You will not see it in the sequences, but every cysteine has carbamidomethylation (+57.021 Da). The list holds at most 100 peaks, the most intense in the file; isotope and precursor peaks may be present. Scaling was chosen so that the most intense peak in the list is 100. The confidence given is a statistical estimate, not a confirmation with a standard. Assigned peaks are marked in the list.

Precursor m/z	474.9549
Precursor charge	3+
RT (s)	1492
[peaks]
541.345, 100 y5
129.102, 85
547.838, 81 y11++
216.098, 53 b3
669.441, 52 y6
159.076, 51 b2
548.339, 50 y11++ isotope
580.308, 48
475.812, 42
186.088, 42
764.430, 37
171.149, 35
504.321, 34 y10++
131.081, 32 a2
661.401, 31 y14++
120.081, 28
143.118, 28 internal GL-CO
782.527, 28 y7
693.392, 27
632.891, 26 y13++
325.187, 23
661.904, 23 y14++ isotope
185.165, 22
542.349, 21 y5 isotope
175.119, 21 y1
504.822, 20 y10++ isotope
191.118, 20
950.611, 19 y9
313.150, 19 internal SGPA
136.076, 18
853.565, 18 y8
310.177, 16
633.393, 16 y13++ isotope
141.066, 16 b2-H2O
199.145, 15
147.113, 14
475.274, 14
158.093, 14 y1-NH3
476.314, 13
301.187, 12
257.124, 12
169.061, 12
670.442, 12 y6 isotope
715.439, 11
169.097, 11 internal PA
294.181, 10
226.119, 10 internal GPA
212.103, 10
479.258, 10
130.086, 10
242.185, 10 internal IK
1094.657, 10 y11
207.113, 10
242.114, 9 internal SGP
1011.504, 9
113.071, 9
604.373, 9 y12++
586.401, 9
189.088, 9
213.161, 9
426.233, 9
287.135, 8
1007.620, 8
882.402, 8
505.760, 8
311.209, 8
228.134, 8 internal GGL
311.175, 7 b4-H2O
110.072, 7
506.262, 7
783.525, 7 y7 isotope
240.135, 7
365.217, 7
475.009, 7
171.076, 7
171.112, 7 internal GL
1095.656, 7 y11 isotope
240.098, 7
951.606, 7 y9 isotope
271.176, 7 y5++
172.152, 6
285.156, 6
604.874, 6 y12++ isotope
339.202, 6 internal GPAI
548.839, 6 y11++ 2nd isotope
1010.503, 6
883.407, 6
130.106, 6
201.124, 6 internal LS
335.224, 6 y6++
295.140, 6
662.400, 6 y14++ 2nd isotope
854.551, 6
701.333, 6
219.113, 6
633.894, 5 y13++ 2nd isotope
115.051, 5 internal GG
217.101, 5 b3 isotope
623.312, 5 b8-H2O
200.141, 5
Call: TGGLSGPAIKPVAVR [very strong, 99%]
Molecular formula: C63H111N19O18; Precursor mass error: +5.2 ppm; Source protein: Dihydroorotate dehydrogenase (pyrD, B0MGQ9); Residues: 210-224; Precursor neutral mass: 1421.843 Da; Residues the ladder does not order: P11-V14

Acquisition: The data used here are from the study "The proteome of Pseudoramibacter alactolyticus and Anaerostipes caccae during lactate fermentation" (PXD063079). Species listed for the study: Anaerostipes caccae and Pseudoramibacter alactolyticus. Mid-exponential cell pellets lysed by bead beating in deoxycholate/B-PER, TCA precipitation, reduction/alkylation, trypsin digestion, C18 tip cleanup; label-free nanoLC-MS/MS on Q Exactive, C18, positive mode, Top10 DDA. Sample details: material: cells; time: mid-exponential phase. Peptides were produced with trypsin as the protease. Peptides were fragmented with HCD and the spectra were recorded on Q Exactive.